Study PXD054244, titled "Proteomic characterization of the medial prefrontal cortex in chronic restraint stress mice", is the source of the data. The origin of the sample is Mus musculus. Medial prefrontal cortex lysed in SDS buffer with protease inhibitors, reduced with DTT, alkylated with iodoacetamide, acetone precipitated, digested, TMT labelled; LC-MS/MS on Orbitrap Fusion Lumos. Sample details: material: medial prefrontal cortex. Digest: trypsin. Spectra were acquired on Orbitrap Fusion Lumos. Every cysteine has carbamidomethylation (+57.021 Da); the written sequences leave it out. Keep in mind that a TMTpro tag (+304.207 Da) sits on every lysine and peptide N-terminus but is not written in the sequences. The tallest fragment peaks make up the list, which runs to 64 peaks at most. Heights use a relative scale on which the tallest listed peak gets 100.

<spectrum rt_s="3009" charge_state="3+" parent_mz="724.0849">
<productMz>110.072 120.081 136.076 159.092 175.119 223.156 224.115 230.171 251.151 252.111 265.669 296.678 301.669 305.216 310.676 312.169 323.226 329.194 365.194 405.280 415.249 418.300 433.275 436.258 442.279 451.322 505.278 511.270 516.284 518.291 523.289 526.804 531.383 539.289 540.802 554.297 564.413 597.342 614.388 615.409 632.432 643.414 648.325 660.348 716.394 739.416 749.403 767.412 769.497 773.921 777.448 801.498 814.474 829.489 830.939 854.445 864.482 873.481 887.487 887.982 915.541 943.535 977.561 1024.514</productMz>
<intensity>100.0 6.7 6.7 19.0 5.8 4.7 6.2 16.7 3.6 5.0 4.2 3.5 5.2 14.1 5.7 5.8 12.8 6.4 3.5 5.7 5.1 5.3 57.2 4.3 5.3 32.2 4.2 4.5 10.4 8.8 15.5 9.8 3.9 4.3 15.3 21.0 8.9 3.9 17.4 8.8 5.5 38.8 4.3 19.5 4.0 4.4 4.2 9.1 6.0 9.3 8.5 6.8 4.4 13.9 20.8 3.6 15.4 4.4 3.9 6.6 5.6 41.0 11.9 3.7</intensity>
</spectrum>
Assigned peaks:
451.322,y1 +K
614.388,y2 +Y
777.448,y3 +Y
864.482,y4 +S
977.561,y5 +L
433.275,b1 +Q
643.414,b3 +PL
829.489,b4 +W
943.535,b5 +N
540.802,b6²⁺ +H
597.342,b7²⁺ +L
405.280,a1
615.409,a3
801.498,a4
915.541,a5
223.156,internal HL-CO
224.115,internal NH-CO
251.151,internal HL
252.111,internal NH
365.194,internal NHL
511.270,internal PLWN
648.325,internal PLWNH
110.072,immonium H
136.076,immonium Y
159.092,immonium W
305.216,intact tag
Match: QPLWNHLLSYYK
Confidence: very strong
Other contenders: none in contention
Mods: only the fixed ones
Calculated monoisotopic mass: 2169.2232 Da
Precursor mass error: +4.5 ppm
Bond coverage: 10 of 11
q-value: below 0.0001
Protein's organism: Mus musculus
Precursor neutral mass: 2169.233 Da